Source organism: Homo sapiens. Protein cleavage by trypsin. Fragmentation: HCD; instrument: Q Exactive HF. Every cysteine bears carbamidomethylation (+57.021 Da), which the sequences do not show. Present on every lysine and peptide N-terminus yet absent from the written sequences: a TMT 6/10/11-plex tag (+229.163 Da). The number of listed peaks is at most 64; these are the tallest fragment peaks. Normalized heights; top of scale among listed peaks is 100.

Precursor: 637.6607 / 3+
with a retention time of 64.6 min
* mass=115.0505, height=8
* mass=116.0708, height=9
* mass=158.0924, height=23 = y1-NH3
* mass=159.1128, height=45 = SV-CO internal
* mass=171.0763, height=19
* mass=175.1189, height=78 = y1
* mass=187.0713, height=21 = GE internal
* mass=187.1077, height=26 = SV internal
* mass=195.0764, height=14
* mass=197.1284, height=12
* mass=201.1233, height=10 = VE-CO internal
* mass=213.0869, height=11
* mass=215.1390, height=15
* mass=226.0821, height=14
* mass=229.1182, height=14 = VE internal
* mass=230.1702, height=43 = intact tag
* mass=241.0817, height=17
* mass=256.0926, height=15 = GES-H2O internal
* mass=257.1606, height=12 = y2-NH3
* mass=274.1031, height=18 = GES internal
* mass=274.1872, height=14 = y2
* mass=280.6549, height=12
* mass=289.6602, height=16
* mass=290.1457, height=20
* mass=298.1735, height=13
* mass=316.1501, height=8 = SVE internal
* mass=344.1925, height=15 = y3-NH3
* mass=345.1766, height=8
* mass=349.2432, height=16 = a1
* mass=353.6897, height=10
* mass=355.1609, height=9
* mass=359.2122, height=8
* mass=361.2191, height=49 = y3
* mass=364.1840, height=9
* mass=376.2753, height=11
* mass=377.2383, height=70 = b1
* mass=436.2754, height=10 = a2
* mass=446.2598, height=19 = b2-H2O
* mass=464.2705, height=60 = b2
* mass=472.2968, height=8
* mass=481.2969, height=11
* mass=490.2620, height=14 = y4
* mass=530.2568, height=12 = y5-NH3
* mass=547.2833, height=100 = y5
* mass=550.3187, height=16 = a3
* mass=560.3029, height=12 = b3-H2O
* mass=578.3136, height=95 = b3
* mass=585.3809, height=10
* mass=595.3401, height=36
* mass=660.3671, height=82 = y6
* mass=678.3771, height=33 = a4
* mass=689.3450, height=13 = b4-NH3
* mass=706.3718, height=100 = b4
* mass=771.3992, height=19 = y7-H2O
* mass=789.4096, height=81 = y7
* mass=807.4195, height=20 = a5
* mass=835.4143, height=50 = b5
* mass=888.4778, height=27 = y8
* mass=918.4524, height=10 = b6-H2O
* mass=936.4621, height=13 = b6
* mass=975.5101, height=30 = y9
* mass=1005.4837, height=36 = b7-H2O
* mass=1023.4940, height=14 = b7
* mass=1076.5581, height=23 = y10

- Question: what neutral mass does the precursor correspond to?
  The m/z less the proton mass (1.00728), all multiplied by 3, is 1909.960 Da.

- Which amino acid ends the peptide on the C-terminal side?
  Arginine [R].

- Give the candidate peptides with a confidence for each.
  1. FSNQETSVEIGESVR 0.99